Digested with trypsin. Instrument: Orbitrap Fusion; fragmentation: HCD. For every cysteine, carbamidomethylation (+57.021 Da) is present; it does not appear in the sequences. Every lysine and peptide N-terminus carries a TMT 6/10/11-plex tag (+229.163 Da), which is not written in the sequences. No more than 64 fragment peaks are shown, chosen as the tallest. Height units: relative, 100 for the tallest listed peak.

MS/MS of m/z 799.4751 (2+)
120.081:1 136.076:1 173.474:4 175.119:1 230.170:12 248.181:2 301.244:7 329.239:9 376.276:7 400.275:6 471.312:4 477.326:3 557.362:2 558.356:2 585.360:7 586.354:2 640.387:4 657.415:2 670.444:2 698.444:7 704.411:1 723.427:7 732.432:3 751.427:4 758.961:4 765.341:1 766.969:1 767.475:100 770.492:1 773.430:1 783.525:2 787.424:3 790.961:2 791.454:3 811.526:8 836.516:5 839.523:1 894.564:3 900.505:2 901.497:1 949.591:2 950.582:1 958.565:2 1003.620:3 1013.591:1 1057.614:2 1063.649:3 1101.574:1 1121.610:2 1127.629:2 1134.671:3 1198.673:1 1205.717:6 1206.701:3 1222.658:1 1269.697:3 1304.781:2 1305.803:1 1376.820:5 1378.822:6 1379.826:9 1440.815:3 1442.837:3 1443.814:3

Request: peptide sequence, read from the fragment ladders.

The precursor m/z of 799.4751 at charge 2+ translates to a neutral mass of 1596.936 Da.

We read the y series from the C-terminus, starting from water plus a proton (19.018):
y1 376.276: +357.258 = K(+229.16)
y2 477.326: +101.050 = T
y3 640.387: +163.061 = Y
y4 787.424: +147.037 = M(+15.99)
y5 900.505: +113.081 = L/I
y6 1013.591: +113.086 = L/I
y7 1127.629: +114.038 = N
y8 1198.673: +71.044 = A
y9 1269.697: +71.024 = A
Difference between MH+ and the last y ion: 328.25 = V with the terminal +229.16

b ladder as read from the N-terminus, with a proton (1.007) as the base:
b1 329.239: +328.232 = V with the terminal +229.16
b2 400.275: +71.036 = A
b3 471.312: +71.037 = A
b4 585.360: +114.048 = N
b5 698.444: +113.084 = L/I
b6 811.526: +113.082 = L/I
b7 958.565: +147.039 = M(+15.99)
b8 1121.610: +163.045 = Y
b9 1222.658: +101.048 = T
Gap from the last b ion to MH+ - H2O: 357.27 = K(+229.16)

So the match is VAANLLM[+15.9949]YTK, and its mass works out to 1596.931 Da. The masses do not tell L from I, so that choice is not read from the ladders.

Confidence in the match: high, 99%
Peak assignments:
136.076  immonium Y
230.170  whole tag
301.244  a1
329.239  b1
376.276  y1
400.275  b2
471.312  b3
477.326  y2
557.362  a4
585.360  b4
640.387  y3
670.444  a5
698.444  b5
723.427  y4-CH4SO
767.475  parent-CH4SO²⁺
783.525  a6
787.424  y4
790.961  parent-NH3²⁺
811.526  b6
894.564  b7-CH4SO
900.505  y5
949.591  y6-CH4SO
958.565  b7
1013.591  y6
1121.610  b8
1127.629  y7
1134.671  y8-CH4SO
1198.673  y8
1205.717  y9-CH4SO
1222.658  b9
1269.697  y9